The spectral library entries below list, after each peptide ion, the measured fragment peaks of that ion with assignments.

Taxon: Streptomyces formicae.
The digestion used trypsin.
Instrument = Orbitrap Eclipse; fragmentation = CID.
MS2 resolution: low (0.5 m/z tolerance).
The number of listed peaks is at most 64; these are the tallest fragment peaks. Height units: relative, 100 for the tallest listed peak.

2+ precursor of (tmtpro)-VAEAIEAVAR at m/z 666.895
m=1175.66 h=100
m=1172.60 h=97
m=929.50 h=97 <y9>
m=1178.59 h=92
m=1177.60 h=69
m=604.41 h=68 <b3>
m=1176.62 h=62
m=917.48 h=56 <b6>
m=416.28 h=50 <y4>
m=605.10 h=44
m=404.27 h=43 <b1>
m=657.81 h=43 <p-H2O²⁺>
m=1173.67 h=42
m=729.44 h=30 <y7>
m=1174.56 h=29
m=459.22 h=28
m=653.81 h=27
m=547.51 h=27
m=631.56 h=26
m=682.94 h=24
m=424.00 h=24
m=675.44 h=23 <b4>
m=447.54 h=23
m=649.34 h=22
m=1158.58 h=21 <b9>
m=658.43 h=21 <y6>
m=376.27 h=20 <a1>
m=930.50 h=20 <y9 iso1>
m=523.34 h=20
m=988.53 h=19 <b7>
m=640.53 h=19
m=448.02 h=18
m=676.83 h=17
m=617.23 h=17
m=451.26 h=16
m=618.09 h=16
m=509.75 h=16
m=1103.57 h=16
m=618.49 h=16
m=788.34 h=15
m=494.80 h=15
m=739.26 h=15
m=566.63 h=15
m=645.88 h=15
m=394.70 h=14
m=508.90 h=14
m=602.28 h=13
m=1087.59 h=13 <b8>
m=704.35 h=13
m=858.48 h=13 <y8>
m=508.58 h=13
m=623.19 h=12
m=1171.47 h=12
m=626.33 h=12
m=634.78 h=12
m=636.23 h=12
m=475.28 h=12 <b2>
m=485.36 h=11
m=305.20 h=11
m=429.09 h=11
m=566.15 h=11
m=546.83 h=11
m=739.56 h=11
m=423.54 h=11
Match confidence: very strong, 99%